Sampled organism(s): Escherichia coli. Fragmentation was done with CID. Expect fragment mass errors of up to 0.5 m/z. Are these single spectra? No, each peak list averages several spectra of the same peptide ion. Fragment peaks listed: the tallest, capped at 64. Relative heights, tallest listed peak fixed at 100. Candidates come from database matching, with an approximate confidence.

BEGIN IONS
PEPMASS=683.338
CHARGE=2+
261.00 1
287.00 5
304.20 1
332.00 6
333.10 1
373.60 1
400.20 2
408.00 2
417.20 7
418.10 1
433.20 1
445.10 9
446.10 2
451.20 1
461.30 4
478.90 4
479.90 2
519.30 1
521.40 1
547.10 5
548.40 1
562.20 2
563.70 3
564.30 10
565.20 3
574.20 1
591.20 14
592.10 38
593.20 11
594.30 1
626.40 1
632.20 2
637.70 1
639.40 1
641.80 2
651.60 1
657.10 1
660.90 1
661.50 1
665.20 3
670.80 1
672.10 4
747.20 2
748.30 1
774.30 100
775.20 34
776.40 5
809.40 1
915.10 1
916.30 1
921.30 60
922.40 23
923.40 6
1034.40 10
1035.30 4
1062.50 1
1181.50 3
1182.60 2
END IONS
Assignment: LAFLFPDEEER
Certainty: 0.99
Could also be: n/a
PTMs: none
Explained intensity: 82%
Cleavages seen: 5 of 10
Protein: DNA polymerase III subunit alpha (dnaE, P10443)
Location: 304-314
Ion assignments: 562.20 y_4, 774.30 y_6 +PD, 921.30 y_7 +F, 461.30 y_7^2+, 1034.40 y_8 +L, 1181.50 y_9 +F, 591.20 y_9^2+, 332.00 b_3 +LAF, 445.10 b_4 +L, 592.10 b_5 +F, 287.00 y_2-NH3, 417.20 a_4, 564.30 a_5, 446.10 b_4 isotope, 593.20 b_5 isotope, 775.20 y_6 isotope, 922.40 y_7 isotope, 1035.30 y_8 isotope, 1182.60 y_9 isotope